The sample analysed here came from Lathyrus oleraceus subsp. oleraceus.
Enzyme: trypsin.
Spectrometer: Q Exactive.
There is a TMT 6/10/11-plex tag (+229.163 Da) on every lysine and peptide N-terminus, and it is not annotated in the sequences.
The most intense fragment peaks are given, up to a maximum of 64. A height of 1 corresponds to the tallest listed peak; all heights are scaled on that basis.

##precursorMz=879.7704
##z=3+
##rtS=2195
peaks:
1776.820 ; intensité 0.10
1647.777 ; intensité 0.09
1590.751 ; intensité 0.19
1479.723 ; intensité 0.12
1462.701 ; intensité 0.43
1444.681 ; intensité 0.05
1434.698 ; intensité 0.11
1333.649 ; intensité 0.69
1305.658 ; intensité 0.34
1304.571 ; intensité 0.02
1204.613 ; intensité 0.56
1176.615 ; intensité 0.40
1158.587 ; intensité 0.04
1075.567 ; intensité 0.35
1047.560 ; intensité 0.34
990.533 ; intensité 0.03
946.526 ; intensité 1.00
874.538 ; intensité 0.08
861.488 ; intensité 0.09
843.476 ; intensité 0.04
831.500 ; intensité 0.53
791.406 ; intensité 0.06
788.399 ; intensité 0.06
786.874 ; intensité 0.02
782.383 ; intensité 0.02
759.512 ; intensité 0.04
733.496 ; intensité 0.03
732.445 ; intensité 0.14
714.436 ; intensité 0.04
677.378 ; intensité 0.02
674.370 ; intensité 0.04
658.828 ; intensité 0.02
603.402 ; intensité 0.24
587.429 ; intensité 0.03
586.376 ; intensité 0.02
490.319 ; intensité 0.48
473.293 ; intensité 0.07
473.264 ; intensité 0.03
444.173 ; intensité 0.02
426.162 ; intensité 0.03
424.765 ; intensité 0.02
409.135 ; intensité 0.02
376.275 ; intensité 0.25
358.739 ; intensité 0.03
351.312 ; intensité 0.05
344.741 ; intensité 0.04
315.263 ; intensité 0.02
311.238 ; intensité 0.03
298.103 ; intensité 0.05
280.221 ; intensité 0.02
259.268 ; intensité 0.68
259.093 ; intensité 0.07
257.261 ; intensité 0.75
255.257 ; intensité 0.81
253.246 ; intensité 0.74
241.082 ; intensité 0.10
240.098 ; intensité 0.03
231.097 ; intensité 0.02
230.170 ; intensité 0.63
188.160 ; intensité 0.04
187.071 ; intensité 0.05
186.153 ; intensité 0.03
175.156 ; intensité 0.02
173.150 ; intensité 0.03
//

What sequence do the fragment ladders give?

Converting the precursor at m/z 879.7704 (3+) to neutral mass gives 2636.289 Da.

The y series goes from the C-terminus, and its starting value is water plus a proton (19.018):
y1 376.275: +357.257 = K(+229.16)
y2 490.319: +114.044 = N
y3 603.402: +113.083 = L/I
y4 732.445: +129.043 = E
y5 861.488: +129.043 = E
y6 990.533: +129.045 = E
y7 1047.560: +57.027 = G
Spacing between the final y ion and MH+: 1589.74 = a gap that this step does not resolve

b series read N-terminus first; origin at a proton (1.007):
b1 587.429: +586.422 = K(+229.16) with the terminal +229.16
b3 831.500: +244.071 = a gap (could be D + E, or M(+15.99) + P, in either order)
b4 946.526: +115.026 = D
b5 1075.567: +129.041 = E
b6 1204.613: +129.046 = E
b7 1333.649: +129.036 = E
b8 1462.701: +129.052 = E
b9 1590.751: +128.050 = Q
b10 1647.777: +57.026 = G
b11 1776.820: +129.043 = E

Combined: K{244.071}DEEEEQGEEELNK. These steps give only the mass of each gap. I and L are not distinguished.

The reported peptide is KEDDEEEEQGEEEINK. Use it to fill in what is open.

- ED: calculated 244.070, observed 244.071
Calculated mass 2636.291 Da; observed 2636.289 Da.

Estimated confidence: very strong
Labelled peaks: int GE at 187.071, tag ion at 230.170, int EE-CO at 231.097, int EE-H2O at 241.082, int EE at 259.093, b2^2 at 358.739, y1 at 376.275, int EEQG at 444.173, y2-NH3 at 473.293, y2 at 490.319, y3-NH3 at 586.376, b1 at 587.429, y3 at 603.402, y4-H2O at 714.436, y4 at 732.445, b9-H2O^2 at 786.874, b3 at 831.500, y5-H2O at 843.476, y5 at 861.488, b4 at 946.526, y6 at 990.533, y7 at 1047.560, b5 at 1075.567, y8-NH3 at 1158.587, a6 at 1176.615, b6 at 1204.613, a7 at 1305.658, b7 at 1333.649, a8 at 1434.698, b8-H2O at 1444.681, b8 at 1462.701, b9 at 1590.751, b10 at 1647.777, b11 at 1776.820